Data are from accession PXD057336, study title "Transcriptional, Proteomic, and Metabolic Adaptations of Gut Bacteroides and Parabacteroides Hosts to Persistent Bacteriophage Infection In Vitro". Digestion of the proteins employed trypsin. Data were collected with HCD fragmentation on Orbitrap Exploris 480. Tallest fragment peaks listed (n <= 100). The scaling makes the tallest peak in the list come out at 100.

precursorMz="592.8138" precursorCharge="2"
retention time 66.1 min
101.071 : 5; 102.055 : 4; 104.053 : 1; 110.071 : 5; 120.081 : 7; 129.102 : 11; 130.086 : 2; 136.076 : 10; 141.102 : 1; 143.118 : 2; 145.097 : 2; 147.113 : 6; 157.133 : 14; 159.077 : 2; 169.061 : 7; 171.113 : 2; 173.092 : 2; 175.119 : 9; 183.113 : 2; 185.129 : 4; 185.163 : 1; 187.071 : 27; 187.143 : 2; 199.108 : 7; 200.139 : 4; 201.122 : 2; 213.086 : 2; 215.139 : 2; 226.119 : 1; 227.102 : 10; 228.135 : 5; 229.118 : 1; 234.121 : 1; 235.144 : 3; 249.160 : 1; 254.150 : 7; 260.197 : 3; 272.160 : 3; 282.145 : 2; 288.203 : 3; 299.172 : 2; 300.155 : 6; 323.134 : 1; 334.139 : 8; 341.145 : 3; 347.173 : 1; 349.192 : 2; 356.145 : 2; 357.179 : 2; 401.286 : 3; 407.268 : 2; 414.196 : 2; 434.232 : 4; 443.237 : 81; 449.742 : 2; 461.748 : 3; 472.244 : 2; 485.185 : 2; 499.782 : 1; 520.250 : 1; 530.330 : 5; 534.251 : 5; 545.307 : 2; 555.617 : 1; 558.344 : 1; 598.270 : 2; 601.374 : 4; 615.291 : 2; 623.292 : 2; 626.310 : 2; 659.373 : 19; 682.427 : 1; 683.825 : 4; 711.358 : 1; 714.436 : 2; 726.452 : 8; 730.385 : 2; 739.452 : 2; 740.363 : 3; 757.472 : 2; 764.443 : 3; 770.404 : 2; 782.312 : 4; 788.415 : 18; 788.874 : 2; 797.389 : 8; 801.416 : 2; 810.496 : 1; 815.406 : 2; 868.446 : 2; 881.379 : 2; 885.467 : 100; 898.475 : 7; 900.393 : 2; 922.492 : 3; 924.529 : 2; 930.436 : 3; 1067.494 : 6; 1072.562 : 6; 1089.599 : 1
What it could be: {"EGIPEEEILR": 0.99}
Modifications: none
Formula: C51H85N13O19
Calculated monoisotopic mass: 1183.6085 Da
Precursor mass error: +3.9 ppm
Matched intensity: 58%
Order not shown by the fragments: E1-G2
Assignments: y1 (175.119), y2 (288.203), y3 (401.286), y4 (530.330), y5 (659.373), y6 (788.415), y7 (885.467), y7²⁺ (443.237), y8²⁺ (499.782), b2 (187.071), b3 (300.155), y6-H2O (770.404), y7-NH3 (868.446), y7-H2O²⁺ (434.232), b2-H2O (169.061), b3-H2O (282.145), a1 (102.055), a2 (159.077), a3 (272.160), internal-GI-CO (143.118), internal-GI (171.113), internal-PE-CO (199.108), internal-PE (227.102), internal-PEE (356.145), internal-PEEE (485.185), internal-PEEEI (598.270), internal-PEEEIL (711.358)
Probably co-isolated: HLGPDM(+15.99)DVPAGDIGVGGR, charge 3, m/z 593.62; its peaks: b5 (520.250), y8 (730.385), b7 (782.312), y9 (801.416), b8 (881.379), y10 (898.475)